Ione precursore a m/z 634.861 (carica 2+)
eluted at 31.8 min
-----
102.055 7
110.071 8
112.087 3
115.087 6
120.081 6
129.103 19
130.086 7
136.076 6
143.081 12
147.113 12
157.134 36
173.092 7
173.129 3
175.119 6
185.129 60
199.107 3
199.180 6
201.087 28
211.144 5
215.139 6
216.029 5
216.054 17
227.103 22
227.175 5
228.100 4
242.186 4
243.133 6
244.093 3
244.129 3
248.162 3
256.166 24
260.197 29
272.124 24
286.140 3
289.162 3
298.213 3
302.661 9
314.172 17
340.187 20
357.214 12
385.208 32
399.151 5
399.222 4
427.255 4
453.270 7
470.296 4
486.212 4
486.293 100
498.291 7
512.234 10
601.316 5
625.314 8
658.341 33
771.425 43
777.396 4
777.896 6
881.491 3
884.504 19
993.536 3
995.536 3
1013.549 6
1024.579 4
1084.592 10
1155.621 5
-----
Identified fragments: 147.113 y1 | 260.197 y2 | 486.293 y4 | 601.316 y5 | 658.341 y6 | 771.425 y7 | 884.504 y8 | 1013.549 y9 | 1084.592 y10 | 1155.621 y11 | 185.129 b2 | 256.166 b3 | 385.208 b4 | 498.291 b5 | 129.103 y1-18 | 130.086 y1-17 | 242.186 y2-18 | 995.536 y9-18 | 157.134 a2 | 357.214 a4 | 470.296 a5 | 115.087 internal AA-28 | 143.081 internal AA | 173.092 internal AE-28 | 199.107 internal PE-28 | 199.180 internal IL-28 | 201.087 internal AE | 215.139 internal EI-28 | 227.103 internal PE | 227.175 internal IL | 243.133 internal EI | 272.124 internal AAE | 286.140 internal LGD | 314.172 internal AEI | 340.187 internal PEL | 399.151 internal GDPE | 399.222 internal ILGD | 427.255 internal AEIL | 102.055 imm. E
Peptide call: IAAEILGDPELK
Confidence: 99%
Formula: C57H97N13O19 | Monoisotopic mass: 1267.7024 Da | Explained intensity: 83% | Backbone bonds with an ion: 10 of 11 | Protein match: Aspartate aminotransferase, mitochondrial (EmuJ_001134100, A0A068YN78) | Location: 317-328 | Protein's organism: Echinococcus multilocularis | Observed mass: 1267.707 Da

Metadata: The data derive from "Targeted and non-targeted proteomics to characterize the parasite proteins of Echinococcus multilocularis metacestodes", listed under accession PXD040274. The sample was taken from Echinococcus multilocularis. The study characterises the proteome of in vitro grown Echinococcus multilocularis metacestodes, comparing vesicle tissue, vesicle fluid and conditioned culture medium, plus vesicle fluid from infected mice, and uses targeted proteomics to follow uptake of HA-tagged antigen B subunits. The sample: material: metacestode vesicle tissue; method: nanoLC C18, Q Exactive, data-dependent label-free. Digest: trypsin. Fragmentation technique: HCD.